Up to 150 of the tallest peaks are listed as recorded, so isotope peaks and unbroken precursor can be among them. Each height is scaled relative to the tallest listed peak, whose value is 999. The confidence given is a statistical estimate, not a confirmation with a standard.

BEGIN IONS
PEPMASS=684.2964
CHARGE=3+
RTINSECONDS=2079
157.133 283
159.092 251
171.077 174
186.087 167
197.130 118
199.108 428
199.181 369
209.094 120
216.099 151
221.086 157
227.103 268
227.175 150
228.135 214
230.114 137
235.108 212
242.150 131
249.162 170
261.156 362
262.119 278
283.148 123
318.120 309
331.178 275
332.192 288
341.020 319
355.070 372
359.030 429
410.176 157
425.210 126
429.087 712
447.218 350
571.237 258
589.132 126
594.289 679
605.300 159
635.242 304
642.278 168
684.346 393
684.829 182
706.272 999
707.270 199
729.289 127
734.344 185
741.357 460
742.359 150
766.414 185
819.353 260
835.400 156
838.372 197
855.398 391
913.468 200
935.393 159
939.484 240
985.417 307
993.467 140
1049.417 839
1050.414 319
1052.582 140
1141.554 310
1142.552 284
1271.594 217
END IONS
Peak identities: 171.08 [b3-18^2]; 186.09 [AN internal]; 227.10 [b2-17]; 261.16 [y2]; 262.12 [FN internal]; 318.12 [b5^2]; 332.19 [y3]; 410.18 [b7^2]; 447.22 [y4]; 571.24 [b5-64]; 594.29 [y5]; 635.24 [b5]; 706.27 [b6]; 707.27 [b6 iso1]; 729.29 [b12^2]; 741.36 [y6]; 742.36 [y6 iso1]; 819.35 [b7]; 838.37 [y7-17]; 855.40 [y7]; 1049.42 [b9]; 1050.41 [b9 iso1]
Top candidate: KDDEM[+15.9949]ALDDFNFFDANK [0.99]
Mods: oxidation on M5; Chemical formula: C89H127N21O33S; Error: +2.3 ppm; Intensity explained: 46%; Backbone bonds with an ion: 10 of 16; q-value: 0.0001; Observed mass: 2049.867 Da

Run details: Recorded for this sample: organism: Plasmodium falciparum; strain: NF54; extract: streptavidin pull-down of biotinylated proteins; method: nanoLC-MS/MS Orbitrap Exploris 480 DDA positive mode. Digestion of the proteins employed trypsin. Fragmentation was carried out by HCD.